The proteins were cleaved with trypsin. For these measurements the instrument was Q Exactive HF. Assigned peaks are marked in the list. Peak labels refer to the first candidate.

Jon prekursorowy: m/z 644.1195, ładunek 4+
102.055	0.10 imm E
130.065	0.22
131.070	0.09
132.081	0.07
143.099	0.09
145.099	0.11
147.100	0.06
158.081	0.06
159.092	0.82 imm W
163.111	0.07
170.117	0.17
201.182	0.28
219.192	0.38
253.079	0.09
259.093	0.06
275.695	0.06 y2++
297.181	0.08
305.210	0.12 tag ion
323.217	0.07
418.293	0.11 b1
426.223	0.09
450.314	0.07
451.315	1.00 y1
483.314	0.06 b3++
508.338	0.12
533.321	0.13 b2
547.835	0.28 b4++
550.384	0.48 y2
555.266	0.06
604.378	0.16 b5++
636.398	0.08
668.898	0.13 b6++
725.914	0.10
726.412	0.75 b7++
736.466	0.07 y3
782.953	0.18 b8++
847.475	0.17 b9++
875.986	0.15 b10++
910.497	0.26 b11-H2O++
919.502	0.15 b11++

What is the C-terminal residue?
Lysine (K).

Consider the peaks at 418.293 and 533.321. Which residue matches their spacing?
The gap is 115.028, which matches aspartate (D), residue mass 115.027.

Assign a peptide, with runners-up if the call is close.
[iTRAQ8plex]-LDK[iTRAQ8plex]EIEDIEGSWVK[iTRAQ8plex]
ID confidence: 99%

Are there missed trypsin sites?
1 skipped, after K3.

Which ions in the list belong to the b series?
b1, b2, b3, b4, b5, b6, b7, b8, b9, b10 and b11.

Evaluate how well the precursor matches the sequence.
The calculated m/z is 644.1202, so the error is -1.1 ppm.

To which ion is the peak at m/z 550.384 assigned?
m/z 550.384 is assigned as y2, that is, the last 2 residues (VK), charge 1+.